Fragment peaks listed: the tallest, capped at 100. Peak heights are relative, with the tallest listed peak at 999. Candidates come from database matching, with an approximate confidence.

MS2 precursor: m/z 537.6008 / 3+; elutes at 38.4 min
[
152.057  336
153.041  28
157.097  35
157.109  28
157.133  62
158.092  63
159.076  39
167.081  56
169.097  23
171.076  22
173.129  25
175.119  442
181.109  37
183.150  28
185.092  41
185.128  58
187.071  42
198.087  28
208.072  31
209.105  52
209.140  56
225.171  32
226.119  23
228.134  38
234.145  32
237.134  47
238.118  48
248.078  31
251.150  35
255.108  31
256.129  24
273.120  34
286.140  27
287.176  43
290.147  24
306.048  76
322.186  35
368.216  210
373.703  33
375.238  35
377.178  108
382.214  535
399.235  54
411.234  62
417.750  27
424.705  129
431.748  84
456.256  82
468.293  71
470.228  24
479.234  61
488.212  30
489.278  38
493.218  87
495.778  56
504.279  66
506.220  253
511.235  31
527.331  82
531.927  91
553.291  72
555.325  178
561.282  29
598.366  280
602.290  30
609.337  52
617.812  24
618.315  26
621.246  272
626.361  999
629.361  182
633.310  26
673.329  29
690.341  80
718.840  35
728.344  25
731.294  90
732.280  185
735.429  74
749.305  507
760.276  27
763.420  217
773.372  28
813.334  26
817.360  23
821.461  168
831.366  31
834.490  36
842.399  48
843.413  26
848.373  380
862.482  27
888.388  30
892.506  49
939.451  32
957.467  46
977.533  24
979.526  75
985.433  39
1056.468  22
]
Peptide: RIEGVAHVQDESDR
Confidence in the match: 99%
PTMs: none | Formula: C65H107N23O25 | Precursor mass error: -0.2 ppm | Cleavages seen: 11 of 13 | Source protein: DNA gyrase subunit A (gyrA, Q5LRS4) | Stretches of unproven order: R1-E3
Identified fragments:
y(1)	175.119
y(2)	290.147
y(3)	377.178
y(4)	506.220
y(5)	621.246
y(6)	749.305
y(7)	848.373
y(8)	985.433
y(8)²⁺	493.218
y(9)	1056.468
b(3)	399.235
b(4)	456.256
b(5)	555.325
b(6)	626.361
b(7)	763.420
b(7)²⁺	382.214
b(8)	862.482
b(8)²⁺	431.748
b(9)²⁺	495.778
b(10)²⁺	553.291
b(11)²⁺	617.812
b(13)²⁺	718.840
y(1)-H2O	157.109
y(1)-NH3	158.092
y(2)-NH3	273.120
y(4)-H2O	488.212
y(6)-H2O	731.294
y(6)-NH3	732.280
b(6)-NH3	609.337
b(7)-NH3²⁺	373.703
a(5)	527.331
a(6)	598.366
a(7)	735.429
a(8)	834.490
precursor-NH3³⁺	531.927
internal-GV	157.097
internal-EG-CO	159.076
internal-EG	187.071
internal-HV-CO	209.140
internal-VQ	228.134
internal-HV	237.134
internal-EGV	286.140
b(11)²⁺ M+1	618.315

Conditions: The study covers Alteromonas macleodii and Ruegeria pomeroyi DSS-3. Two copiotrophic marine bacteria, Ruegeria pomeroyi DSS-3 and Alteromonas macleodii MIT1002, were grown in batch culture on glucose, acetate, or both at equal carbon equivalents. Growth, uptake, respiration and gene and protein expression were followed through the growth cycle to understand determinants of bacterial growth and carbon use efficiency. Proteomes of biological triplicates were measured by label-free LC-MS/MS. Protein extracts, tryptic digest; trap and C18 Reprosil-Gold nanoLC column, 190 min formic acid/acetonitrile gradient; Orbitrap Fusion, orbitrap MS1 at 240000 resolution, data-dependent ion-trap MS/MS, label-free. Sample details: strain: DSS-3; material: cells; medium: glucose + acetate. Digested with trypsin. Instrument = Orbitrap Fusion.